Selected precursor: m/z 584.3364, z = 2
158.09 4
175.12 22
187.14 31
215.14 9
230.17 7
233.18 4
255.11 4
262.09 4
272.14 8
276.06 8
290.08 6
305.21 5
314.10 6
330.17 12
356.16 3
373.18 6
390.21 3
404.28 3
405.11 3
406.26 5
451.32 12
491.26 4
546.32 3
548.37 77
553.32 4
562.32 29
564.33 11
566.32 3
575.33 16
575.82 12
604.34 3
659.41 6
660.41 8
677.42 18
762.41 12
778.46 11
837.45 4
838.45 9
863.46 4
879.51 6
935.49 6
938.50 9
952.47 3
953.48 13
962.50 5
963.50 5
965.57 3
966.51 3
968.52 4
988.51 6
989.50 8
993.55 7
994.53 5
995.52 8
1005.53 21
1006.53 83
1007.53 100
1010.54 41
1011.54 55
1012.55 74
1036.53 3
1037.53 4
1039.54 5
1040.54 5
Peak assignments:
* 175.12 = y1 +R
* 390.21 = y3 +TN
* 491.26 = y4 +T
* 604.34 = y5 +L
* 762.41 = y7 +GT
* 406.26 = b1 +[TMTpro]-T
* 564.33 = b3 +GT
* 677.42 = b4 +L
* 778.46 = b5 +T
* 879.51 = b6 +T
* 993.55 = b7 +N
* 158.09 = y1-NH3
* 272.14 = y2-NH3
* 373.18 = y3-NH3
* 546.32 = b3-H2O
* 659.41 = b4-H2O
* 575.33 = parent-H2O++
* 575.82 = parent-NH3++
* 305.21 = cleaved tag
Leading candidate: [TMTpro]-TGTLTTNR
Estimated confidence: 99%
PTMs: a TMTpro tag on the N-terminus; Elemental formula: C42[13C]7H87N13[15N]2O17; Error: +0.2 ppm; Observed mass: 1166.658 Da; Order not shown by the fragments: G2-T3

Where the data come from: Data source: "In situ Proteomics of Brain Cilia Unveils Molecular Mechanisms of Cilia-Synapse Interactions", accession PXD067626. In terms of species, the sample is from Mus musculus. The proteins underwent trypsin digestion. The technique used to fragment the peptides was HCD.